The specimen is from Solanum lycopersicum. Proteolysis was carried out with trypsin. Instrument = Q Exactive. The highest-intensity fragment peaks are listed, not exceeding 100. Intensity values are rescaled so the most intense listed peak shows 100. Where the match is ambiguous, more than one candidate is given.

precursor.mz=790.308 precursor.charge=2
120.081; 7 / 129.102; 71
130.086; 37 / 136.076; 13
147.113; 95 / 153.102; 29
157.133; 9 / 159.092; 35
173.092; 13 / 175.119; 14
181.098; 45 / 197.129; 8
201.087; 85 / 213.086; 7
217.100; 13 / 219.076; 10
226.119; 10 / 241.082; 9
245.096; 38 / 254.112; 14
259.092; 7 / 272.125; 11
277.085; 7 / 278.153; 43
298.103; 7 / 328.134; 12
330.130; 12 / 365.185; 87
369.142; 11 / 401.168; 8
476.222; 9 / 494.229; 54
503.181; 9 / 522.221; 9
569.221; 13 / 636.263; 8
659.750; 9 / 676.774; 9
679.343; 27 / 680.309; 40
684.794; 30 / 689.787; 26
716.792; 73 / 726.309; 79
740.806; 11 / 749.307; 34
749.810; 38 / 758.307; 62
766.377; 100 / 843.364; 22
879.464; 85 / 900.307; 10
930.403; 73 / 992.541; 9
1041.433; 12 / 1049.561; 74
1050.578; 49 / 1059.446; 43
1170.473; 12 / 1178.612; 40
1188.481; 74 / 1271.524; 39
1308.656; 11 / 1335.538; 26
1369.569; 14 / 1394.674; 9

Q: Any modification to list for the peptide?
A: Yes. To be listed: oxidation on M1 and oxidation on M3.

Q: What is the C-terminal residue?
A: Lysine, i.e. K.

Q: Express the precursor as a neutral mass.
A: M = (m/z − 1.00728) × 2 = 1578.601 Da.

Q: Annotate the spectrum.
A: y1 +K (147.113), y2 +M (278.153), y3 +S (365.185), y4 +E (494.229), y5 +W (680.309), y6 +Y (843.364), y7 +S (930.403), y8 +E (1059.446), y9 +E (1188.481), y10 +M(ox) (1335.538), y11(2+) +P (716.792), b2 +M(ox)P (245.096), b7 (900.307), y1-H2O (129.102), y1-NH3 (130.086), y4-H2O (476.222), y8-H2O (1041.433), y9-H2O (1170.473), y10-CH4SO (1271.524), y10-NH3(2+) (659.750), y11-CH4SO(2+) (684.794), b2-CH4SO (181.098), b3-CH4SO (328.134), a2 (217.100), precursor-CH4SO(2+) (758.307), int EE-H2O (241.082), int EE (259.092), int M(ox)E (277.085), int PM(ox)EE (503.181), immonium Y (136.076), immonium W (159.092)

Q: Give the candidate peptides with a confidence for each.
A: M(ox)PM(ox)EESYWESMK (99%)

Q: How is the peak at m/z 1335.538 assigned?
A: That's y10 at m/z 1335.538, in other words the last 10 residues (MEESYWESMK), charge 1+.